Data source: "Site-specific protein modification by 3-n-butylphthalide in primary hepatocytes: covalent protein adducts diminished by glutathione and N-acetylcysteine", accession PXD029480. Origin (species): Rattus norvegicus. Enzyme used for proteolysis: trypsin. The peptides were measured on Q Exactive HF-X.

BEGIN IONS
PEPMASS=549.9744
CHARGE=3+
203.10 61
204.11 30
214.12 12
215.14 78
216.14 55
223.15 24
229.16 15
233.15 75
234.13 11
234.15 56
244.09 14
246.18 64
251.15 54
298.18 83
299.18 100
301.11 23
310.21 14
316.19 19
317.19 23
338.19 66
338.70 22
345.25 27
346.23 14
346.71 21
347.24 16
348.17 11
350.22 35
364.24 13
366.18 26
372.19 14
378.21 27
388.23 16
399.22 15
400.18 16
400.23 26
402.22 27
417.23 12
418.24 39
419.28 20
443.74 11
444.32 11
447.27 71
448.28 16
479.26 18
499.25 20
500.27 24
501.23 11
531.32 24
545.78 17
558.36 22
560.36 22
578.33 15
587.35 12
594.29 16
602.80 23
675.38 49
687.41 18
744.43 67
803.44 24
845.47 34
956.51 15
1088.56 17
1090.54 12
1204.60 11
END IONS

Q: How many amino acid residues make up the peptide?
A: 15 residues.

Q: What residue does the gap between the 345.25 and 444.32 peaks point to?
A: The spacing comes out at 99.07. That corresponds to valine (V), residue mass 99.07.

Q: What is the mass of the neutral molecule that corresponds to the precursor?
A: First m/z − 1.00728, then × 3: 1646.901 Da.

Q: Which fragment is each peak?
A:
- y2, 246.18
- y3, 345.25
- y4, 444.32
- y5, 558.36
- y6, 687.41
- y7, 744.43
- y8, 845.47
- y10, 1088.56
- b3, 310.21
- b4, 447.27
- b5, 560.36
- b6, 675.38
- b6(2+), 338.19
- b7, 803.44
- b7(2+), 402.22
- b10, 1090.54
- b10(2+), 545.78
- b11, 1204.60
- b11(2+), 602.80
- y9-NH3, 956.51
- b8-H2O(2+), 443.74
- b11-NH3(2+), 594.29
- internal-VIH, 350.22
- internal-GENV, 400.18
- internal-IHID, 479.26

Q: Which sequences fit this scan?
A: PVIHIDQTGENVVVK
P(correct): 0.99

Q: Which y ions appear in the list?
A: y2, y3, y4, y5, y6, y7, y8 and y10.